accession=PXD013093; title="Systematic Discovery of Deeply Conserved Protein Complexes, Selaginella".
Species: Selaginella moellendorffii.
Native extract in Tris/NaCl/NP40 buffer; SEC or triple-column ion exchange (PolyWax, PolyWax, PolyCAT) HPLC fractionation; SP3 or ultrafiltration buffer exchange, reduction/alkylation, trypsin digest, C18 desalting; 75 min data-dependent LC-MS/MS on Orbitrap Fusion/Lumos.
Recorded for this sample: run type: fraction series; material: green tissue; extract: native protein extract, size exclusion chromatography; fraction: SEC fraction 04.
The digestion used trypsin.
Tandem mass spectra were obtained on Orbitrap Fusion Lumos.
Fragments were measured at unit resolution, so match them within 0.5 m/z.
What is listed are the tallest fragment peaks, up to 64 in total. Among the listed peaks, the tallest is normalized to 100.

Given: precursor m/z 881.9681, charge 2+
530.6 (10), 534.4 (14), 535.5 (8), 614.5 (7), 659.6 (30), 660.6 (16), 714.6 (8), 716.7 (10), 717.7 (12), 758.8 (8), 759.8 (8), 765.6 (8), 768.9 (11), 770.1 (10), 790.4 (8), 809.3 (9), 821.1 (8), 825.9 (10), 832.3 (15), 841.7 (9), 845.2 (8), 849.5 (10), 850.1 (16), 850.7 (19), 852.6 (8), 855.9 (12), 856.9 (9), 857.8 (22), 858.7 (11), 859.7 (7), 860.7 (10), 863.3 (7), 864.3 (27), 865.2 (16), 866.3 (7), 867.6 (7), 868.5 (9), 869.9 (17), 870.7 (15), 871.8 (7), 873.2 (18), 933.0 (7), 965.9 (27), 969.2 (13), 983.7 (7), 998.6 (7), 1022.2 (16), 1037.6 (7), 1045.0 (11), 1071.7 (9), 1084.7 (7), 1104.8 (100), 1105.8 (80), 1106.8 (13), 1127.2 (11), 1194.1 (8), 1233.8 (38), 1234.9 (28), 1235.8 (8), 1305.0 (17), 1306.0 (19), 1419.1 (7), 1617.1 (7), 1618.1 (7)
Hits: {"VFVLAEPVEDEQLFK": "99%"}
Modified residues: none
Elemental formula: C83H127N17O25
Theoretical neutral mass: 1761.9189 Da
Mass error: +1.6 ppm
Backbone bonds with an ion: 4 of 14
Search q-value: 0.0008
Protein match: C2 domain-containing protein (SELMODRAFT_440026, D8R9I5)
Protein positions: 73-87
Organism: Selaginella moellendorffii
Fragment matches:
| m/z | ion |
|---|---|
| 1104.8 | y_9 |
| 1233.8 | y_10 +E |
| 530.6 | b_5 |
| 659.6 | b_6 +E |
| 855.9 | b_8 +PV |
| 1617.1 | b_14 |
| 873.2 | parent-H2O++ |
| 660.6 | b_6 M+1 |
| 1105.8 | y_9 M+1 |
| 1234.9 | y_10 M+1 |
| 1618.1 | b_14 M+1 |